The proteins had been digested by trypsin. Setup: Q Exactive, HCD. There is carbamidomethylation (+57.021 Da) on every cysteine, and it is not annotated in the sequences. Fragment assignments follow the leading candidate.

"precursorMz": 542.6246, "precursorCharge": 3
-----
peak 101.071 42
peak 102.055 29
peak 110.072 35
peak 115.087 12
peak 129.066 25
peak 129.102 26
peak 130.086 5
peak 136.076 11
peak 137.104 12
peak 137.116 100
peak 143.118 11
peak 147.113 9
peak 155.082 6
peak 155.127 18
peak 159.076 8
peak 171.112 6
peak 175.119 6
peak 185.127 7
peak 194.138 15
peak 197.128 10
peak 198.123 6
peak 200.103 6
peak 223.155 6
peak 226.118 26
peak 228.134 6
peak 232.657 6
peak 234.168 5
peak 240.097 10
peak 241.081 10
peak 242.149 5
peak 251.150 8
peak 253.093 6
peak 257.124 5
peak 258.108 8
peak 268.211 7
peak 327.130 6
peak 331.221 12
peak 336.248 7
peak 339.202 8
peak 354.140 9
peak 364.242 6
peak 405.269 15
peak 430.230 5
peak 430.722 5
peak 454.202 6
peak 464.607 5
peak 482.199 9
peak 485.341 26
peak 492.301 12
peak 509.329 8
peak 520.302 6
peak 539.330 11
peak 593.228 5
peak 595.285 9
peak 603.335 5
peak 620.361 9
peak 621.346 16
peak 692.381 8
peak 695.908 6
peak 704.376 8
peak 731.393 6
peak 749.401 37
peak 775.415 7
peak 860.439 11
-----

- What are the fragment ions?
  * 155.127 = y(1)
* 268.211 = y(2)
* 405.269 = y(3)
* 520.302 = y(4)
* 621.346 = y(5)
* 692.381 = y(6)
* 194.138 = b(2)
* 364.242 = b(4)
* 492.301 = b(6)
* 620.361 = b(7)
* 749.401 = b(8)
* 137.116 = y(1)-H2O
* 603.335 = b(7)-NH3
* 731.393 = b(8)-H2O
* 860.439 = b(9)-NH3
* 430.230 = b(9)-H2O++
* 430.722 = b(9)-NH3++
* 336.248 = a(4)
* 228.134 = int GLG
* 242.149 = int LGA
* 257.124 = int GAQ
* 354.140 = int TDH
* 101.071 = imm. Q
* 102.055 = imm. E
* 110.072 = imm. H

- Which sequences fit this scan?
  GK[Label:13C(6)15N(2)]GLGAQEQGATDHIK[Label:13C(6)15N(2)]
Estimated confidence: 99%

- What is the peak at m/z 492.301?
  The m/z 492.301 peak is b(6), meaning the first 6 residues (GKGLGA), charge 1+.

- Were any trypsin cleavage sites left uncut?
  No missed cleavages.